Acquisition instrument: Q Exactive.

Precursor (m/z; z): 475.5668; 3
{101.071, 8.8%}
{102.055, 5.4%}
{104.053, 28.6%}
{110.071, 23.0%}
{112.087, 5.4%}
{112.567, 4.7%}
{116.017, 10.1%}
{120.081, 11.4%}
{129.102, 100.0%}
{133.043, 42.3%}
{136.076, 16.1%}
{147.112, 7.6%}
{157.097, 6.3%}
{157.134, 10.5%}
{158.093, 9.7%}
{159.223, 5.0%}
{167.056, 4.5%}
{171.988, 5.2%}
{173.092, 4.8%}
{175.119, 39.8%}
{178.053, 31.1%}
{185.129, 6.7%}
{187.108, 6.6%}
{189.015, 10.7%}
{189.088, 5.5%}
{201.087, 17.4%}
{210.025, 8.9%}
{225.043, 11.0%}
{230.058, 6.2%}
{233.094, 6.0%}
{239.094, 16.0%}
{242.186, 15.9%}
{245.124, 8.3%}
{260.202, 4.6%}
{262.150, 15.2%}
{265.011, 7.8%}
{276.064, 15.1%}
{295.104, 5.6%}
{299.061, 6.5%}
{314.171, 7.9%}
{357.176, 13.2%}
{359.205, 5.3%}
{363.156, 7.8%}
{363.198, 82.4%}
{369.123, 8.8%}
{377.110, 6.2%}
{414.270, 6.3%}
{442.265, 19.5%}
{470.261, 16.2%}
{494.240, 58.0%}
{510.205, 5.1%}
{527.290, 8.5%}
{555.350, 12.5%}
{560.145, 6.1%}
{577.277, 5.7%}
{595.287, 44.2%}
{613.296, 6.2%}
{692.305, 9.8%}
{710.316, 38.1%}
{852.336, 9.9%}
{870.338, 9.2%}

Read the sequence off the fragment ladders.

Neutral mass 1423.679 Da (precursor m/z 475.5668, 3+).

The y ladder begins at 19.018 (water plus a proton) and is read from the C-terminus:
y1 175.119: +156.101 = R
y2 262.150: +87.031 = S
y3 363.198: +101.048 = T
y4 494.240: +131.042 = M
y5 595.287: +101.047 = T
y6 710.316: +115.029 = D
y7 870.338: +160.022 = C(+57.02)
Step from the last y ion to MH+: 554.35 = unidentified residues

We read the b series from the N-terminus, starting from a proton (1.007):
b2 242.186: +241.179 = maybe K + L/I; order not shown
b4 442.265: +200.079 = maybe A + E; order not shown
b5 555.350: +113.085 = L/I

That gives <241.179><200.079>LC[Carbamidomethyl]DTMTSR; these steps do not settle the rest. L is written for L/I.

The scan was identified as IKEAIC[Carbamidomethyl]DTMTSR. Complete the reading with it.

IK accounts for the 241.179 gap (calc. 241.179).
EA accounts for the 200.079 gap (calc. 200.080).
The peptide's calculated mass is 1423.680 Da.

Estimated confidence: very strong, 99%
Annotation: 175.119 y1; 262.150 y2; 363.198 y3; 494.240 y4; 595.287 y5; 710.316 y6; 870.338 y7; 242.186 b2; 442.265 b4; 555.350 b5; 158.093 y1-NH3; 245.124 y2-NH3; 577.277 y5-H2O; 692.305 y6-H2O; 852.336 y7-H2O; 414.270 a4; 157.134 internal-AI-CO; 173.092 internal-EA-CO; 185.129 internal-AI; 189.088 internal-TS; 201.087 internal-EA; 233.094 internal-TM; 276.064 internal-C[Carbamidomethyl]D; 314.171 internal-EAI; 377.110 internal-C[Carbamidomethyl]DT; 102.055 Imm-E; 104.053 Imm-M; 112.087 Imm-R-NH3; 133.043 Imm-C(cam)